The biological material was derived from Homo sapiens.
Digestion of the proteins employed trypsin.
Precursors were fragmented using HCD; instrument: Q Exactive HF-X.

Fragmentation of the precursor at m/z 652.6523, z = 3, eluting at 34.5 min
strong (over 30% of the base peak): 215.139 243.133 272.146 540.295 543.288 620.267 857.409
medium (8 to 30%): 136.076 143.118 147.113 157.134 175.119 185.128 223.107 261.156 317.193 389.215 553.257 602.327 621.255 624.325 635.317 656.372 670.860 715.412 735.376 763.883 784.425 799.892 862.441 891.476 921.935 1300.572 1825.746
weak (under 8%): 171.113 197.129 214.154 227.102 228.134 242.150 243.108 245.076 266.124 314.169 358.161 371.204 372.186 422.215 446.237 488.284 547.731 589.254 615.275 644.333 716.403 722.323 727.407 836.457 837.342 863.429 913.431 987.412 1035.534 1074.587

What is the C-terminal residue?
Residue: arginine (R).

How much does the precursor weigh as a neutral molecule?
Using (m/z − 1.00728) × 3, the mass is 1954.935 Da.

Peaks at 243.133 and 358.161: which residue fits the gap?
Delta = 115.028; match: aspartate (D) (residue mass 115.027).

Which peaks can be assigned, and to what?
175.119: y1 +R
317.193: y3 +AA
446.237: y4 +E
543.288: y5 +P
272.146: y5++
656.372: y6 +L
727.407: y7 +A
784.425: y8 +G
670.860: y15++
735.376: y16++ +E
799.892: y17++ +E
857.409: y18++ +D
921.935: y19++ +E
243.133: b2 +LE
358.161: b3 +D
615.275: b13++
1300.572: b14 +A
215.139: a2
157.134: int AL-CO
185.128: int AL
227.102: int PE
242.150: int GAL
243.108: int GGAG
245.076: int ED

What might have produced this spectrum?
LEDEEARGSGGAGALPEAAR
Conf.: 0.99
Also possible: nothing close